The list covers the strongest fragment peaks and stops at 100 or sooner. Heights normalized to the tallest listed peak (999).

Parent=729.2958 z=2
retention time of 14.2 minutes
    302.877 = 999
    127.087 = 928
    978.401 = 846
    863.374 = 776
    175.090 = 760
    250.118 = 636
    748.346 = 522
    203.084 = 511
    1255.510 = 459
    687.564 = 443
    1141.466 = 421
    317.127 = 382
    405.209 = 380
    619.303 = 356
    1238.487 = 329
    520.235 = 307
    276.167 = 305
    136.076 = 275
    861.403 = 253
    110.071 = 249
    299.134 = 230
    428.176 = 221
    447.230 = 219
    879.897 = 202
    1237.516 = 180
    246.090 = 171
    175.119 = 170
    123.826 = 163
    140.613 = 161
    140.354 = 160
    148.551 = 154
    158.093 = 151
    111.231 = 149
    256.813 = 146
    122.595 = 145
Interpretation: AMNYDDEVDETR
Estimated confidence: near certain
Precursor error: -0.4 ppm | Intensity explained: 56% | Bonds covered: 10 of 11 | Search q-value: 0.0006 | Protein: Titin (Ttn, A2ASS6) | Residues: 33010-33021 | Species: Mus musculus | Neutral mass: 1456.577 Da
What each peak is: {"978.401": "y8", "863.374": "y7", "175.090": "a2", "748.346": "y6", "203.084": "b2", "1255.510": "y10", "1141.466": "y9", "317.127": "b3", "405.209": "y3", "619.303": "y5", "1238.487": "y10-NH3", "520.235": "y4", "276.167": "y2", "136.076": "Y immonium", "246.090": "int MN", "175.119": "y1", "158.093": "y1-NH3"}

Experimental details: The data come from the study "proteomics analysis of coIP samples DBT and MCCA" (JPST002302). In terms of species, the sample is from Mus musculus. Experimental condition: treatment: IgG control pull-down. For digestion, trypsin was used. Precursors were fragmented using HCD; instrument: Q Exactive.